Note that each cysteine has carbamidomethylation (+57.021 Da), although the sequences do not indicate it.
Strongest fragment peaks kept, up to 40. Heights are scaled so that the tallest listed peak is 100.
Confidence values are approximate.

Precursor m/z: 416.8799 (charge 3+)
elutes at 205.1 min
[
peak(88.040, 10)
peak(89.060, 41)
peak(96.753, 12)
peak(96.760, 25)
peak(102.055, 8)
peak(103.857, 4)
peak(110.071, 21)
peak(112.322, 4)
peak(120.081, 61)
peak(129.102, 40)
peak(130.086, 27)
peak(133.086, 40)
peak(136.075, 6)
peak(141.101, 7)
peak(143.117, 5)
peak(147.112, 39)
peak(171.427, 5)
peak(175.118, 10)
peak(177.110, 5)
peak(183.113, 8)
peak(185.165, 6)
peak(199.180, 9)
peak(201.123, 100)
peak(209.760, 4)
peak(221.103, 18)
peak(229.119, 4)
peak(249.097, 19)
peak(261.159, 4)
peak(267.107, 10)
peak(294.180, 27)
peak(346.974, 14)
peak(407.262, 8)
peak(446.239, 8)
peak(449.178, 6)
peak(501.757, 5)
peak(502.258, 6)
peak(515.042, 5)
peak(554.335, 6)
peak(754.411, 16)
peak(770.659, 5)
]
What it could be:
1. DLEHAEFLFK, 99%
Calculated mass: 1247.6186 Da
Share of listed intensity explained: 64%
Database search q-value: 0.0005
Protein match: SH3 domain-containing protein (TRIADDRAFT_59818, B3S6I6)
Location: 183-192
Precursor neutral mass: 1247.618 Da
Order not fixed by the main ion series: D1-L2, A5-E6
Assigned peaks: 88.040 -> a1, 102.055 -> imm E, 110.071 -> imm H, 120.081 -> imm F, 129.102 -> y1-18, 130.086 -> y1-17, 147.112 -> y1, 201.123 -> a2, 229.119 -> b2, 249.097 -> int EH-18, 261.159 -> int FL, 267.107 -> int EH, 294.180 -> y2, 407.262 -> y3, 446.239 -> y7^2, 501.757 -> y8-18^2, 502.258 -> y8-18^2 M+1, 554.335 -> y4, 754.411 -> y6

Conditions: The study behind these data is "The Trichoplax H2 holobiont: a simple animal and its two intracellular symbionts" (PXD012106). Origin (species): Trichoplax sp. H2. Conditions of this sample: material: whole animals. For digestion, trypsin was used. Peptides were fragmented with HCD and the spectra were recorded on Q Exactive.